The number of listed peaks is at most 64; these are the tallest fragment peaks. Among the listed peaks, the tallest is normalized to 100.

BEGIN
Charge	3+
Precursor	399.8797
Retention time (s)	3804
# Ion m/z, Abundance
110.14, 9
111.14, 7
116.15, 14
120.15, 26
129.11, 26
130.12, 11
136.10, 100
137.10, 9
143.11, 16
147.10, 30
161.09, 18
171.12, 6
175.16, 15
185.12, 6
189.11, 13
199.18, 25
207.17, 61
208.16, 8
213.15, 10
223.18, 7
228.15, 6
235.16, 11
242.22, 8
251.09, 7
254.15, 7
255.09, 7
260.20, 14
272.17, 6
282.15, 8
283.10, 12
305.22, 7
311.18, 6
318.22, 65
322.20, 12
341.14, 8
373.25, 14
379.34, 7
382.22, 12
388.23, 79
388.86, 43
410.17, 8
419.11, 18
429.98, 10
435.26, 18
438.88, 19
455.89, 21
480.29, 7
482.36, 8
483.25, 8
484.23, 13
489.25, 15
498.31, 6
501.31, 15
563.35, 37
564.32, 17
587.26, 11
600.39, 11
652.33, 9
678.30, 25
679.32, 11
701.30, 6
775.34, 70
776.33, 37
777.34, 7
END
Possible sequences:
1. AYSTPDKIFR (firm, 99%)
Modifications: none
Chemical formula: C55H84N14O16
Monoisotopic mass: 1196.6190 Da
Precursor error: -1.4 ppm
Matched intensity: 56%
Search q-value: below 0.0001
Protein: Calcium uptake protein 1, mitochondrial (Micu1, Q8VCX5)
Measured neutral mass: 1196.617 Da
Interpreted peaks: F immonium at 120.15, Y immonium at 136.10, y1 at 175.16, a2 at 207.17, b2 at 235.16, y4^2 at 282.15, b6^2 at 318.22, y2 or b3 at 322.20, b7-18^2 at 373.25, y6-18^2 at 379.34, b7^2 at 382.22, y6^2 at 388.23, y3 at 435.26, b8^2 or y7^2 at 438.88, y8^2 at 482.36, y4 at 563.35, y4 13C at 564.32, y5 at 678.30, y5 13C at 679.32, y6 at 775.34, y6 13C at 776.33

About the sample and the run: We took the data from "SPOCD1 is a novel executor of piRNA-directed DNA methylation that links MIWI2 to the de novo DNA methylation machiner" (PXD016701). Sampled organism(s): Mus musculus. Sample details: material: foetal testis; time: embryonic day 16.5; genotype: Spocd1 HA-tagged (Spocd1HA/+); treatment: benzonase; extract: anti-HA immunoprecipitation. Peptides were generated by digestion with trypsin. Spectra were acquired by HCD fragmentation; the instrument was Orbitrap Fusion Lumos. MS2 resolution: low (0.5 m/z tolerance).